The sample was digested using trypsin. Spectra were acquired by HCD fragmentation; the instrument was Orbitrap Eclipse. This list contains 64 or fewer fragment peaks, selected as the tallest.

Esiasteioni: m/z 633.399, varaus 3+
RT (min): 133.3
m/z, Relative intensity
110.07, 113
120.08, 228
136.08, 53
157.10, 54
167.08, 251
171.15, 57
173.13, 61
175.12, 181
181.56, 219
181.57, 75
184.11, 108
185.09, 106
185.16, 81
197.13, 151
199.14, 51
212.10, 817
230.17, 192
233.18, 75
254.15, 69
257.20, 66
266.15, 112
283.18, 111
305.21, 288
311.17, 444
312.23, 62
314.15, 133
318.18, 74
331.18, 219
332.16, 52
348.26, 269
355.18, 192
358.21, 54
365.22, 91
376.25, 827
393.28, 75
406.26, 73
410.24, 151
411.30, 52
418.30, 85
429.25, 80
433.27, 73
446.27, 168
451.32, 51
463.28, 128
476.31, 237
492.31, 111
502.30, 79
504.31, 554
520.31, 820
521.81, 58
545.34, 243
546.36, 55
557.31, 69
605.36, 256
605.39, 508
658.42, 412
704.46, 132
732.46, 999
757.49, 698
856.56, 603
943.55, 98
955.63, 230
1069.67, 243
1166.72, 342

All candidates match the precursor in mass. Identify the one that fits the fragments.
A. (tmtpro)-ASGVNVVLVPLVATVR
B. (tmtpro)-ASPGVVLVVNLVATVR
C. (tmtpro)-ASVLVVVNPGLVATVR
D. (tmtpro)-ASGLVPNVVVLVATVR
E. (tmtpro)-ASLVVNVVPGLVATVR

D = (tmtpro)-ASGLVPNVVVLVATVR. Match counts for b and y ions: 7 for A, 6 for B, 6 for C, 14 for D and 6 for E.

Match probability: 0.99
Peak assignments:
internal-VV-CO 171.15
y1 175.12
internal-PN-CO 184.11
internal-VP 197.13
internal-VV 199.14
internal-PN 212.10
intact tag 305.21
internal-VPN 311.17
internal-VVL 312.23
a1 348.26
y3-NH3 358.21
b1 376.25
internal-VPNV 410.24
internal-VVVL 411.30
y4-NH3 429.25
y4 446.27
b2 463.28
a3 492.31
b3-H2O 502.30
b3 520.31
y5 545.34
y6 658.42
a5 704.46
b5 732.46
y7 757.49
y8 856.56
b7 943.55
y9 955.63
y10 1069.67
y11 1166.72